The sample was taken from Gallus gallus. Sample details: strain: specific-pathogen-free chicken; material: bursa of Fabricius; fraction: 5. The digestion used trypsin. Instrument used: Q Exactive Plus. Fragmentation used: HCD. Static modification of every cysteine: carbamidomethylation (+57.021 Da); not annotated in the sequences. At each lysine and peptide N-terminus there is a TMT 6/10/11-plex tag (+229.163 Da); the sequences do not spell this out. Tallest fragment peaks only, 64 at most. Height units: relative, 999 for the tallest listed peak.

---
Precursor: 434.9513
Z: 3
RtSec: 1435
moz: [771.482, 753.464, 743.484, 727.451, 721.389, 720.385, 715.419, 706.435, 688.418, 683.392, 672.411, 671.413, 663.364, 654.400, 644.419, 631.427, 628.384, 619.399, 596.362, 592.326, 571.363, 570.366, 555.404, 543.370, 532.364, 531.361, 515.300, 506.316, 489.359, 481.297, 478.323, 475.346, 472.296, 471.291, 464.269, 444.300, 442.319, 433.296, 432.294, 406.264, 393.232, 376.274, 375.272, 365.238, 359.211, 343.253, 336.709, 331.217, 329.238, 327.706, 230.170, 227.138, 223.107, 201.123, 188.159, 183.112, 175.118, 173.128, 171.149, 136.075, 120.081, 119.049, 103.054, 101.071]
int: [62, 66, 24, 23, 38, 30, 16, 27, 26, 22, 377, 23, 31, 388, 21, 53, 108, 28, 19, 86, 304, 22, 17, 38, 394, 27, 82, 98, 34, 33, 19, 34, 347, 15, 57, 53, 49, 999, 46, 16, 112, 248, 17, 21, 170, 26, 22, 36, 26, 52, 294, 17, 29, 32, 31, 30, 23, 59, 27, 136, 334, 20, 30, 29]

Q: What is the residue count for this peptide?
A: 8 residues in total.

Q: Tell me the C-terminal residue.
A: Lysine, written K.

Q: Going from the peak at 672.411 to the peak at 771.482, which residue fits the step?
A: Observed 99.071, residue mass 99.068, matched to valine (V).

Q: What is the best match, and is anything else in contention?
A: ELVTVVGK
P(correct): 99%

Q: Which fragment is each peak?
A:
y1 376.27
y2 433.30
y3 532.36
y4 631.43
b1 359.21
b2 472.30
b3 571.36
b4 672.41
b5 771.48
b4-18 654.40
b5-18 753.46
a1 331.22
a2 444.30
a3 543.37
a4 644.42
a5 743.48
internal VT-28 173.13
internal VT-18 183.11
internal VT 201.12
cleaved tag 230.17

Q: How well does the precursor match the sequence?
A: The error is -0.3 ppm, given a calculated m/z of 434.9514.

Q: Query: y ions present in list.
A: y1, y2, y3 and y4.

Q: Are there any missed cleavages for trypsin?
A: Count: 0.

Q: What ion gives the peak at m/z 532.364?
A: m/z 532.364, ion y3, the last 3 residues (VGK), charge 1+.